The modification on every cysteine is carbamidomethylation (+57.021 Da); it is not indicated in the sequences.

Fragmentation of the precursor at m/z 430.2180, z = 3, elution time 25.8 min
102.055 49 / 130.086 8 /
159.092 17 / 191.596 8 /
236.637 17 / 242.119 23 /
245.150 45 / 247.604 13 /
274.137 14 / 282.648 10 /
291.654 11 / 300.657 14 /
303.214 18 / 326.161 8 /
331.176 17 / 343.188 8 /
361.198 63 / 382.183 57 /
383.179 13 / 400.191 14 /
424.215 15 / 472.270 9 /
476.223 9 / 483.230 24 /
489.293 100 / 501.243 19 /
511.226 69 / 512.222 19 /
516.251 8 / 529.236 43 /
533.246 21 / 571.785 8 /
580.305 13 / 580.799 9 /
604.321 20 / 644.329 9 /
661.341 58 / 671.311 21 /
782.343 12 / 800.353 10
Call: ENREVGDWRK (almost certain)
PTMs: none
Calculated mass: 1287.6320 Da
Error: +0.1 ppm
Share of listed intensity explained: 69%
Fragment annotation:
303.214  y2
489.293  y3
245.150  y3 2+
604.321  y4
661.341  y5
331.176  y5 2+
580.305  y9 2+
400.191  b3
529.236  b4
800.353  b7
130.086  y1-NH3
472.270  y3-NH3
236.637  y3-NH3 2+
571.785  y9-NH3 2+
382.183  b3-H2O
191.596  b3-H2O 2+
511.226  b4-H2O
782.343  b7-H2O
102.055  a1
501.243  a4
424.215  precursor-H2O 3+
343.188  internal WR
159.092  imm(W)

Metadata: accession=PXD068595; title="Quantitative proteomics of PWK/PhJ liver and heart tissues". The sample analysed here came from Mus musculus. Sample conditions: strain: PWK/PhJ; material: heart. The proteins underwent trypsin digestion. MS/MS on Orbitrap Exploris 480, fragmentation by HCD.